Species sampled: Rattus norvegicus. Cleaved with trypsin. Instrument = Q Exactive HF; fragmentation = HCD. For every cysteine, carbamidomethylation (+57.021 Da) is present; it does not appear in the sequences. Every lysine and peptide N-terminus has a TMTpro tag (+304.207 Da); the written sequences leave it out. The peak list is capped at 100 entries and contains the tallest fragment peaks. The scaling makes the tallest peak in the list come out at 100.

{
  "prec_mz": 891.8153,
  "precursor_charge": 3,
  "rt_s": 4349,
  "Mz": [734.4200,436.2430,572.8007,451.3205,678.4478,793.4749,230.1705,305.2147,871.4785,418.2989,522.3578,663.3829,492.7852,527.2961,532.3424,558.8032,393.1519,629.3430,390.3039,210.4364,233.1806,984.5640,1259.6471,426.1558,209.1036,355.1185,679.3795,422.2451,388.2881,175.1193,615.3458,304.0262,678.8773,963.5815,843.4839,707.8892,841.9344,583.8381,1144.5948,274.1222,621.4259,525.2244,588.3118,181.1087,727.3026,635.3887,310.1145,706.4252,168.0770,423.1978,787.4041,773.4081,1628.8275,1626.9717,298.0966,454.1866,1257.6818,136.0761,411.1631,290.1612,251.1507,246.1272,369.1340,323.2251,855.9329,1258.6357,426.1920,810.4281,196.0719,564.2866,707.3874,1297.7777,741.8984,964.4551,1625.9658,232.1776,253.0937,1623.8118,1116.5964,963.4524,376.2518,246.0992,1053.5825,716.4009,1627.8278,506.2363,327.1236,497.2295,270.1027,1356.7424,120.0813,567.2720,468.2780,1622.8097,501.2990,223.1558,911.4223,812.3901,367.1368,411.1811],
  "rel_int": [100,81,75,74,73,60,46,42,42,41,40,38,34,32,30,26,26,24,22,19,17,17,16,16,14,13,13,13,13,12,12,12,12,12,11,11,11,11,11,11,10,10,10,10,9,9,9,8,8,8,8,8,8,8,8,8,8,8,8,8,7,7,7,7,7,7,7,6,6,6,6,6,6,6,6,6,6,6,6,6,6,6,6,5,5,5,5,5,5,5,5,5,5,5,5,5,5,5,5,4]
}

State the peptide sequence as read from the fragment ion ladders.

Given a precursor m/z of 891.8153 and a charge of 3+, the neutral mass equals 2672.424 Da.

Reading from the C-terminal end, the y series starts at water plus a proton (19.018):
y1 451.3205: +432.3027 = K(+304.21)
y2 522.3578: +71.0373 = A
y3 621.4259: +99.0681 = V
y4 678.4478: +57.0219 = G
y5 793.4749: +115.0271 = perhaps D
y7 963.5815: +170.1066 = a mass that would fit A + V, or G + L/I
The gap from the last y ion to the whole peptide (MH+) is 1709.85, which corresponds to a gap of unknown composition

Beginning at a proton (1.007), read the b ions from the N-terminus:
b1 418.2989: +417.2916 = L/I with the terminal +304.21
b2 532.3424: +114.0435 = N
b3 663.3829: +131.0405 = M
b4 734.4200: +71.0371 = A
b5 871.4785: +137.0585 = H
b6 984.5640: +113.0855 = L/I
b7 1144.5948: +160.0308 = C(+57.02)
b8 1257.6818: +113.0870 = L/I
b9 1356.7424: +99.0606 = V

Between the cleavages of b 1356.7424 and y 963.5815, by the precursor mass: 354.11 = a gap of unknown composition

What the steps support is LNMAHLCLV[354.11][170.1066][115.0271]GVAK; they leave the rest open. Mass does not tell L from I, so L stands for either.

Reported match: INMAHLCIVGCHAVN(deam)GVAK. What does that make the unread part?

354.11 Da is GC(cam)H, whose residues add up to 354.111.
170.1066 Da is AV, whose residues add up to 170.106.
115.0271 Da is N(deam), whose residues add up to 115.027.
Its calculated mass is 2672.421 Da, and the precursor gives 2672.424.

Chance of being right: 99%
Assigned peaks: int. AH-CO (181.1087) | int. AH (209.1036) | int. HL-CO (223.1558) | int. LC-CO (246.1272) | int. HL (251.1507) | int. CH-CO (270.1027) | int. LC (274.1222) | int. CH (298.0966) | intact tag (305.2147) | int. GCH (355.1185) | int. CHA (369.1340) | a1 (390.3039) | int. HLC (411.1811) | b1 (418.2989) | int. HAVN(deam) (423.1978) | int. GCHA (426.1558) | b5^2+ (436.2430) | y1 (451.3205) | int. NMAH (454.1866) | b6^2+ (492.7852) | y2 (522.3578) | b2 (532.3424) | b7-NH3^2+ (564.2866) | b7^2+ (572.8007) | y3 (621.4259) | b8^2+ (629.3430) | a3 (635.3887) | b3 (663.3829) | y4 (678.4478) | b9^2+ (678.8773) | b9^2+ isotope (679.3795) | a4 (706.4252) | b10^2+ (707.3874) | b4 (734.4200) | b11^2+ (787.4041) | y5 (793.4749) | a5 (843.4839) | b12^2+ (855.9329) | b5 (871.4785) | y7 (963.5815) | b6 (984.5640) | a7 (1116.5964) | b7 (1144.5948) | b8 (1257.6818) | b9 (1356.7424)